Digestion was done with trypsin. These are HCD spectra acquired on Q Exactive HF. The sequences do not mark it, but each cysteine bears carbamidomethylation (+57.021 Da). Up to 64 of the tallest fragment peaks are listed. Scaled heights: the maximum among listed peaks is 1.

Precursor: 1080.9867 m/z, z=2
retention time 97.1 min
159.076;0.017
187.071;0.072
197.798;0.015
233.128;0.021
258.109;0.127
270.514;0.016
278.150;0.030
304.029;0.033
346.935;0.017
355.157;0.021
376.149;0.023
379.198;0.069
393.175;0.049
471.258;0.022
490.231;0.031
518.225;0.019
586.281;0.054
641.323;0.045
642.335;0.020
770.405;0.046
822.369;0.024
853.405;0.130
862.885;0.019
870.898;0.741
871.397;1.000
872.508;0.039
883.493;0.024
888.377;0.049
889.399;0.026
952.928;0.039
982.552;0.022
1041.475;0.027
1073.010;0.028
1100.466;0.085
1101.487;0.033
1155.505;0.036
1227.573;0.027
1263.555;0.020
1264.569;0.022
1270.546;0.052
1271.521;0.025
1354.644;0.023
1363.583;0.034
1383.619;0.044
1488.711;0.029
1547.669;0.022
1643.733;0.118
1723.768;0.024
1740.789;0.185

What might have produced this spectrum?
GEAYPPYLDNGMPDYVTMK
Conf.: near certain, 99%

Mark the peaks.
278.15 is y2 +MK | 379.20 is y3 +T | 641.32 is y5 +YV | 853.41 is y7 +PD | 1041.48 is y9 +GM | 1155.51 is y10 +N | 1270.55 is y11 +D | 1383.62 is y12 +L | 1643.73 is y14 +PY | 822.37 is y14^2 | 1740.79 is y15 +P | 870.90 is y15^2 | 187.07 is b2 +GE | 258.11 is b3 +A | 518.23 is b5 +YP | 1723.77 is y15-17 | 159.08 is a2 | 376.15 is internal PDY | 471.26 is internal PPYL | 586.28 is internal PPYLD | 871.40 is y15^2 isotope

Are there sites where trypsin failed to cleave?
Zero.

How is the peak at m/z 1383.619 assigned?
At m/z 1383.619: y12, corresponding to the last 12 residues (LDNGMPDYVTMK), charge 1+.